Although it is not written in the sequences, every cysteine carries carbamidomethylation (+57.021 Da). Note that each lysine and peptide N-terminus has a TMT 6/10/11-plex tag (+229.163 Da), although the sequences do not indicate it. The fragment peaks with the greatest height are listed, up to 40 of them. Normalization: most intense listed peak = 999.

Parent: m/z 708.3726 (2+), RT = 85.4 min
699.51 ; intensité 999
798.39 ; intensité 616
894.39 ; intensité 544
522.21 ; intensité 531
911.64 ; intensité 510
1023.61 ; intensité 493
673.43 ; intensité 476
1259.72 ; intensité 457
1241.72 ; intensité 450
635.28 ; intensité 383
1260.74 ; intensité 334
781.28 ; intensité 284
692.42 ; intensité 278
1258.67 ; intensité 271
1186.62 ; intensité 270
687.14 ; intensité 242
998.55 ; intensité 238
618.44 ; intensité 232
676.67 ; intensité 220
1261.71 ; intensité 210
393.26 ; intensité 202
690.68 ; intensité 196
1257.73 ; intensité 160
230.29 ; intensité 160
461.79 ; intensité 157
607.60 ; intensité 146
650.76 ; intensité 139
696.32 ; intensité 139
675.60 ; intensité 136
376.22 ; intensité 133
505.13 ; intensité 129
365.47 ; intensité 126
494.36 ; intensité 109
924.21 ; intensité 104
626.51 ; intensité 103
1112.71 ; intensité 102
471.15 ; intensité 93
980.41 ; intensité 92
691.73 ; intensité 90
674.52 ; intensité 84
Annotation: [(505.13, "y4"), (618.44, "y5"), (781.28, "y6"), (894.39, "y7"), (1023.61, "y8"), (393.26, "b1"), (522.21, "b2"), (635.28, "b3"), (798.39, "b4"), (911.64, "b5"), (998.55, "b6"), (1112.71, "b7"), (1241.72, "b8"), (980.41, "b6-18"), (494.36, "a2"), (699.51, "parent-18^2+")]
Best match: YELYLSNER
Estimated confidence: secure, 99%
Not ruled out: -
Modifications: only the fixed ones
Precursor mass error: +0.8 ppm
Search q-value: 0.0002
Protein match: MYND-type domain-containing protein (PAPYR_369, A0ABQ8UVK3)
Protein positions: 611-619
Precursor neutral mass: 1414.731 Da
Stretches of unproven order: none

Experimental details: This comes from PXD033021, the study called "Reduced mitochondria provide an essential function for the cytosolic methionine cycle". Derived from Paratrimastix pyriformis. Sample details: material: cells; tmt channels: differential centrifugation subcellular fractions (LOPIT). Proteolysis was carried out with trypsin. The spectra come from Orbitrap Fusion, and fragmentation was by CID. MS2 resolution: low (0.5 m/z tolerance).